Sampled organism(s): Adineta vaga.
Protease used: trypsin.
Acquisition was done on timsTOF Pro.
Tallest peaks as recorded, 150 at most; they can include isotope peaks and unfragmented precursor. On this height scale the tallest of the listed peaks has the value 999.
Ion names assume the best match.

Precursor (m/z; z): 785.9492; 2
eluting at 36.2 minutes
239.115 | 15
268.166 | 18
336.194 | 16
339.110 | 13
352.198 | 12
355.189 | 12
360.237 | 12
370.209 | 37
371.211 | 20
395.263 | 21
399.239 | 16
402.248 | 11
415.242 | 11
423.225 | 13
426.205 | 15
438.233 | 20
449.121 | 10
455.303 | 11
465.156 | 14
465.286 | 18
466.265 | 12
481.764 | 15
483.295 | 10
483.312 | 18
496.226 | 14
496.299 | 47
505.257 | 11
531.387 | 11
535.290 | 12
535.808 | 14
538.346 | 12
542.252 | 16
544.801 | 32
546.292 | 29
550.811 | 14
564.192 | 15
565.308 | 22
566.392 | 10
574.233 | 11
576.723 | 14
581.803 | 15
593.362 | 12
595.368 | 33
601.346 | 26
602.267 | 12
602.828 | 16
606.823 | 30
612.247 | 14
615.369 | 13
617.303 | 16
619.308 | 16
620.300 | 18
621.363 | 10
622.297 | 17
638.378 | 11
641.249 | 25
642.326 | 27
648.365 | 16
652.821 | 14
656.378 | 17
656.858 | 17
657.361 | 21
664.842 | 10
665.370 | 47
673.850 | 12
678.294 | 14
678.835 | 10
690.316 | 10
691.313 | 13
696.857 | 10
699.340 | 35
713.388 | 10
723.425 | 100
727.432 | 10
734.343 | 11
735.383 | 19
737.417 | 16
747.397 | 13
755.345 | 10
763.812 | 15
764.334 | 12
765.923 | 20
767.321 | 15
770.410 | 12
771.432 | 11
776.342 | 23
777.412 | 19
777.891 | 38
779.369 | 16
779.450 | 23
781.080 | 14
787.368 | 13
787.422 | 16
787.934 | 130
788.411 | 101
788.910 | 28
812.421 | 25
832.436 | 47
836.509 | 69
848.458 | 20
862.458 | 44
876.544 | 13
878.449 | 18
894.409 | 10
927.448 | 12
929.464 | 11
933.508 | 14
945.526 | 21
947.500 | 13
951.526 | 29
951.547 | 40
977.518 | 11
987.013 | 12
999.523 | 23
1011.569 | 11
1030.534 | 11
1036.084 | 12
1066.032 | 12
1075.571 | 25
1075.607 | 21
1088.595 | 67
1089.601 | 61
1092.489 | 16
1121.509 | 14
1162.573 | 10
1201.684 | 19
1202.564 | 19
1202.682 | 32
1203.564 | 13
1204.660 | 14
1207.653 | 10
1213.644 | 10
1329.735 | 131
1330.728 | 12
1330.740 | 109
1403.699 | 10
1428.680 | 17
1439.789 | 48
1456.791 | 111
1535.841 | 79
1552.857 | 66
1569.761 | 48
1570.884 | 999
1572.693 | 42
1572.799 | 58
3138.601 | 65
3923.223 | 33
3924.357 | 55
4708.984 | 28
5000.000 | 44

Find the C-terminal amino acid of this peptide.
R, arginine.

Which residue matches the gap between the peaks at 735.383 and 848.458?
A difference of 113.075 is observed; it matches leucine or isoleucine (L/I), residue mass 113.084.

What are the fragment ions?
  496.30 y4
  595.37 y5 +V
  723.43 y6 +Q
  836.51 y7 +L
  951.55 y8 +D
  1088.60 y9 +H
  544.80 y9(2+)
  1201.68 y10 +I
  601.35 y10(2+)
  1329.74 y11 +Q
  665.37 y11(2+)
  370.21 b3 +IQQ
  483.30 b4 +I
  735.38 b6 +HD
  848.46 b7 +L
  1075.61 b9 +QV
  606.82 b10(2+) +H
  933.51 y8-H2O
  656.38 y11-H2O(2+)
  656.86 y11-NH3(2+)
  1439.79 y12-H2O
  352.20 b3-H2O
  465.29 b4-H2O
  466.27 b4-NH3
  1570.88 prec
  371.21 b3 13C
  657.36 y11-NH3(2+) 13C
  1089.60 y9 13C
  1330.73 y11 13C
  1330.74 y11 13C

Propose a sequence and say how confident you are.
IQQIHDLQVHLAR
Certainty: 0.99
Other possibilities: nothing close

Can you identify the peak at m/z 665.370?
mz=665.370; ion=y11(2+); description=the last 11 residues (QIHDLQVHLAR), charge 2+

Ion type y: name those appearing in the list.
y4, y5, y6, y7, y8, y9, y10 and y11.

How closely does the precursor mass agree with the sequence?
Referenced to the computed m/z of 785.9443, the error is +6.3 ppm.